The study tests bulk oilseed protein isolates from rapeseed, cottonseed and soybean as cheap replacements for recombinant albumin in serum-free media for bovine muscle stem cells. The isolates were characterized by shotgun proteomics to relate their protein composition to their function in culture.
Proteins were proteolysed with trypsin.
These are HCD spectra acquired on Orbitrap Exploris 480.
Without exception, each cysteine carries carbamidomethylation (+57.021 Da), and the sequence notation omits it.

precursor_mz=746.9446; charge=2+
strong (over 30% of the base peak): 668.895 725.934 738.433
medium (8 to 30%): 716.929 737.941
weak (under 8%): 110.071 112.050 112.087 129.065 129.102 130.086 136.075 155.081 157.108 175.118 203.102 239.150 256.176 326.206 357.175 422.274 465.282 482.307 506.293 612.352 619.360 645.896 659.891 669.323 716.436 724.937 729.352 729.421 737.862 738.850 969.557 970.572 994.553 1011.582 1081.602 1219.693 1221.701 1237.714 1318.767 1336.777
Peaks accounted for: 175.12 is y1, 482.31 is y4, 1237.71 is y11, 619.36 is y11++, 256.18 is b2, 1011.58 is b9, 506.29 is b9++, 1318.77 is b12, 659.89 is b12++, 157.11 is y1-H2O, 465.28 is y4-NH3, 239.15 is b2-NH3, 994.55 is b9-NH3, 737.94 is precursor-H2O++, 738.43 is precursor-NH3++, 155.08 is int. GP, 112.09 is immonium R-NH3
Potential peptides:
  VRGPFQVARPPIR | 30%
  VRGPFQVARPPLR | 30%
  another sequence or form | 40%
Precursor neutral mass: 1491.875 Da